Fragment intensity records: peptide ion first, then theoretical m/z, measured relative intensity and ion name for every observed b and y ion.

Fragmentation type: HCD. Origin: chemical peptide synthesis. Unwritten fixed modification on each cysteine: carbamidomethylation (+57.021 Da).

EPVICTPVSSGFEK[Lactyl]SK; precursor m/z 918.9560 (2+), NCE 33
m=147.113 h=5 (y(1)+)
m=227.103 h=7 (b(2)+)
m=234.145 h=7 (y(2)+)
m=326.171 h=13 (b(3)+)
m=434.261 h=16 (y(3)+)
m=439.255 h=6 (b(4)+)
m=563.304 h=12 (y(4)+)
m=569.293 h=5 (y(10)++)
m=619.817 h=2 (y(11)++)
m=710.372 h=7 (y(5)+)
m=767.393 h=14 (y(6)+)
m=854.425 h=18 (y(7)+)
m=941.457 h=42 (y(8)+)
m=1040.526 h=6 (y(9)+)
m=1137.579 h=100 (y(10)+)
m=1238.626 h=29 (y(11)+)

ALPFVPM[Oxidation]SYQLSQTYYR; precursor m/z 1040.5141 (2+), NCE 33
m=175.119 h=18 (y(1)+)
m=185.128 h=9 (b(2)+)
m=282.181 h=31 (b(3)+)
m=338.182 h=8 (y(2)+)
m=429.250 h=23 (b(4)+)
m=501.246 h=8 (y(3)+)
m=528.318 h=12 (b(5)+)
m=602.293 h=13 (y(4)+)
m=730.352 h=8 (y(5)+)
m=776.859 h=40 (y(12)++)
m=817.384 h=36 (y(6)+)
m=826.393 h=5 (y(13)++)
m=930.468 h=28 (y(7)+)
m=948.453 h=2 (y(15)++)
m=1058.526 h=24 (y(8)+)
m=1221.590 h=16 (y(9)+)
m=1308.622 h=39 (y(10)+)
m=1455.657 h=7 (y(11)+)
m=1552.710 h=100 (y(12)+)
m=1651.778 h=5 (y(13)+)

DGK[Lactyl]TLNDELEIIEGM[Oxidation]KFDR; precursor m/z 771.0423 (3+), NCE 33
m=173.056 h=11 (b(2)+)
m=175.119 h=87 (y(1)+)
m=219.111 h=18 (y(3)++)
m=373.172 h=100 (b(3)+)
m=769.366 h=49 (y(6)+)
m=862.912 h=17 (y(14)++)
m=898.409 h=35 (y(7)+)
m=919.454 h=19 (y(15)++)
m=969.977 h=23 (y(16)++)
m=1011.490 h=43 (b(17)++)
m=1011.493 h=43 (y(8)+)
m=1124.577 h=22 (y(9)+)
m=1253.620 h=27 (y(10)+)

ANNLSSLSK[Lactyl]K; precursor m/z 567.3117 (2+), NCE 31
m=147.113 h=9 (y(1)+)
m=186.087 h=54 (b(2)+)
m=300.130 h=39 (b(3)+)
m=347.229 h=18 (y(2)+)
m=413.214 h=6 (b(4)+)
m=417.750 h=1 (y(7)++)
m=434.261 h=21 (y(3)+)
m=474.772 h=1 (y(8)++)
m=500.246 h=5 (b(5)+)
m=547.345 h=10 (y(4)+)
m=634.377 h=41 (y(5)+)
m=721.409 h=100 (y(6)+)
m=787.394 h=1 (b(8)+)
m=834.493 h=28 (y(7)+)
m=948.536 h=26 (y(8)+)
m=987.511 h=1 (b(9)+)
m=1062.579 h=1 (y(9)+)

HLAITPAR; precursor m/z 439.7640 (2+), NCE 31
m=175.119 h=100 (y(1)+)
m=246.156 h=5 (y(2)+)
m=251.150 h=54 (b(2)+)
m=317.190 h=5 (b(6)++)
m=322.187 h=6 (b(3)+)
m=343.209 h=8 (y(3)+)
m=352.708 h=1 (b(7)++)
m=371.235 h=6 (y(7)++)
m=435.271 h=2 (b(4)+)
m=444.257 h=10 (y(4)+)
m=536.319 h=3 (b(5)+)
m=557.341 h=21 (y(5)+)
m=628.378 h=70 (y(6)+)
m=741.462 h=30 (y(7)+)

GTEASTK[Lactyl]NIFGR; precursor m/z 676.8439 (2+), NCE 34
m=159.076 h=8 (b(2)+)
m=175.119 h=100 (y(1)+)
m=232.140 h=8 (y(2)+)
m=288.119 h=5 (b(3)+)
m=379.209 h=5 (y(3)+)
m=492.293 h=3 (y(4)+)
m=606.336 h=6 (y(5)+)
m=806.452 h=7 (y(6)+)
m=907.500 h=11 (y(7)+)
m=994.532 h=14 (y(8)+)
m=1065.569 h=13 (y(9)+)
m=1194.611 h=5 (y(10)+)

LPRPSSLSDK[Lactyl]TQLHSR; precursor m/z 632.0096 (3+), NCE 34
m=175.119 h=100 (y(1)+)
m=200.109 h=25 (y(3)++)
m=256.651 h=20 (y(4)++)
m=262.151 h=50 (y(2)+)
m=367.245 h=13 (b(3)+)
m=371.204 h=21 (y(6)++)
m=399.210 h=92 (y(3)+)
m=471.262 h=33 (y(7)++)
m=512.294 h=89 (y(4)+)
m=572.291 h=15 (y(9)++)
m=577.314 h=20 (b(10)++)
m=627.838 h=17 (b(11)++)
m=638.362 h=41 (b(6)+)
m=640.353 h=87 (y(5)+)
m=741.400 h=93 (y(6)+)
m=751.446 h=32 (b(7)+)
m=838.478 h=20 (b(8)+)
m=890.969 h=38 (y(15)++)
m=941.516 h=30 (y(7)+)
m=953.505 h=94 (b(9)+)
m=1056.543 h=34 (y(8)+)
m=1143.575 h=33 (y(9)+)
m=1153.621 h=21 (b(10)+)
m=1254.669 h=19 (b(11)+)

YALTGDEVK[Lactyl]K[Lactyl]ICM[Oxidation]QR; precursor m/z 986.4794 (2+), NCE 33
m=175.119 h=28 (y(1)+)
m=235.108 h=100 (b(2)+)
m=303.178 h=15 (y(2)+)
m=348.192 h=20 (b(3)+)
m=449.239 h=10 (b(4)+)
m=450.213 h=20 (y(3)+)
m=621.288 h=4 (b(6)+)
m=750.330 h=9 (b(7)+)
m=849.399 h=5 (b(8)+)
m=1523.719 h=13 (y(11)+)

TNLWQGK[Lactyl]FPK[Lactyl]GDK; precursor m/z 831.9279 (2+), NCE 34
m=147.113 h=8 (y(1)+)
m=216.098 h=84 (b(2)+)
m=262.140 h=3 (y(2)+)
m=319.161 h=15 (y(3)+)
m=329.182 h=35 (b(3)+)
m=515.261 h=10 (b(4)+)
m=519.277 h=6 (y(4)+)
m=616.330 h=100 (y(5)+)
m=643.320 h=3 (b(5)+)
m=667.841 h=1 (y(10)++)
m=763.398 h=31 (y(6)+)
m=900.457 h=2 (b(7)+)
m=963.515 h=7 (y(7)+)
m=1020.536 h=53 (y(8)+)
m=1148.595 h=20 (y(9)+)
m=1334.674 h=20 (y(10)+)
m=1447.758 h=2 (y(11)+)

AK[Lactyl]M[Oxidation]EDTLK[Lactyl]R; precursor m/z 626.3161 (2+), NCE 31
m=175.119 h=36 (y(1)+)
m=272.160 h=98 (b(2)+)
m=295.187 h=1 (y(4)++)
m=332.136 h=1 (b(5)++)
m=375.235 h=20 (y(2)+)
m=419.196 h=9 (b(3)+)
m=488.319 h=12 (y(3)+)
m=490.740 h=6 (y(7)++)
m=548.238 h=3 (b(4)+)
m=589.367 h=30 (y(4)+)
m=590.798 h=29 (y(8)++)
m=663.265 h=2 (b(5)+)
m=704.394 h=33 (y(5)+)
m=833.436 h=66 (y(6)+)
m=877.397 h=1 (b(7)+)
m=980.472 h=100 (y(7)+)
m=1077.513 h=1 (b(8)+)
m=1180.588 h=1 (y(8)+)

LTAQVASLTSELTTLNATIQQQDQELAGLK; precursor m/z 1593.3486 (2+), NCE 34
m=147.113 h=30 (y(1)+)
m=215.139 h=65 (b(2)+)
m=317.218 h=74 (y(3)+)
m=388.255 h=63 (y(4)+)
m=414.235 h=79 (b(4)+)
m=501.340 h=76 (y(5)+)
m=513.303 h=67 (b(5)+)
m=584.340 h=31 (b(6)+)
m=630.382 h=35 (y(6)+)
m=671.372 h=49 (b(7)+)
m=758.441 h=76 (y(7)+)
m=784.456 h=29 (b(8)+)
m=873.468 h=72 (y(8)+)
m=1001.526 h=91 (y(9)+)
m=1129.585 h=59 (y(10)+)
m=1257.643 h=100 (y(11)+)
m=1370.727 h=55 (y(12)+)
m=1471.775 h=70 (y(13)+)
m=1542.812 h=58 (y(14)+)
m=1656.855 h=81 (y(15)+)
m=1769.939 h=43 (y(16)+)